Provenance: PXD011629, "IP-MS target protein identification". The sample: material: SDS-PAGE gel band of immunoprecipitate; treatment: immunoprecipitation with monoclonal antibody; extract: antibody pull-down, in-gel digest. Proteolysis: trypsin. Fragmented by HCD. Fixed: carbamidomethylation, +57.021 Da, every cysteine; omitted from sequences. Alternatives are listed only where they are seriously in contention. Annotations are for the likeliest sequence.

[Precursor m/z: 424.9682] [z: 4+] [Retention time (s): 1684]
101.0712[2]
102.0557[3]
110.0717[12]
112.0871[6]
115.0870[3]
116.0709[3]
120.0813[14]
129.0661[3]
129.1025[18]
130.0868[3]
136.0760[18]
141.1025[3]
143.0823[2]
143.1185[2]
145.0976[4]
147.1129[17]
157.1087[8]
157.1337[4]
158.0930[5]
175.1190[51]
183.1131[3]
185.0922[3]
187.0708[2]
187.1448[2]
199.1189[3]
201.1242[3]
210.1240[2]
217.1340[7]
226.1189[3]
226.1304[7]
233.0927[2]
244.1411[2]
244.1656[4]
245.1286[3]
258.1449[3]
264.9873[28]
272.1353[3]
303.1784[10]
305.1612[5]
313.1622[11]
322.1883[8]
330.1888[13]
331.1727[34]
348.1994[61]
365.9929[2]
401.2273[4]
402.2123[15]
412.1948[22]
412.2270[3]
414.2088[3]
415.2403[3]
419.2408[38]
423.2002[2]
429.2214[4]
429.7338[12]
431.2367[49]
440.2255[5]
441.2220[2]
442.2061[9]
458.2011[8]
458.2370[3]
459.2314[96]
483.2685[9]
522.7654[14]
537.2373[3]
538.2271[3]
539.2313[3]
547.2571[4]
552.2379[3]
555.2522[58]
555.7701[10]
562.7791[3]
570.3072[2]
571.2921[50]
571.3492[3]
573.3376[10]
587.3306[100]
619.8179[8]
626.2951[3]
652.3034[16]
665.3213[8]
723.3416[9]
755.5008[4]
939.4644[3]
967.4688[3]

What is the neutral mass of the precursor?
First m/z − 1.00728, then × 4: 1695.844 Da.

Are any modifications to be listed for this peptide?
No, there is none to report.

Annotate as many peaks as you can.
175.1190  y1 +R
322.1883  y2 +F
419.2408  y3 +P
210.1240  y3^2
587.3306  y5 +PA
429.7338  y7^2 +RD
522.7654  y9^2 +AD
571.2921  y10^2 +P
619.8179  y11^2 +P
244.1411  b2 +RS
331.1727  b3 +S
459.2314  b4 +Q
555.7701  b10^2
157.1087  y1-18
158.0930  y1-17
305.1612  y2-17
401.2273  y3-18
402.2123  y3-17
570.3072  y5-17
562.7791  y10-17^2
226.1304  b2-18
313.1622  b3-18
441.2220  b4-18
442.2061  b4-17
547.2571  b10-17^2
303.1784  a3
431.2367  a4
187.0708  internal AD
217.1340  internal PF-28
226.1189  internal QP
245.1286  internal PF
272.1353  internal DR
440.2255  internal PADR
458.2011  internal ADRD
555.2522  internal PADRD
652.3034  internal PPADRD
101.0712  Q immonium
112.0871  R-17 immonium
120.0813  F immonium

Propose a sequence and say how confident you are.
RSSQPPADRDPAPFR 0.99

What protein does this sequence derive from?
Cleavage and polyadenylation specificity factor subunit 1 (CPSF1, Q10570, Homo sapiens), residues 764 to 778.

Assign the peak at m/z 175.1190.
Peak m/z 175.1190 -> y1: the last residue (R), charge 1+.

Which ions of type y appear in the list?
y1, y2, y3, y5, y7, y9, y10 and y11.

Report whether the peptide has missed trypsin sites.
Missed sites: 2, after R1 and R9.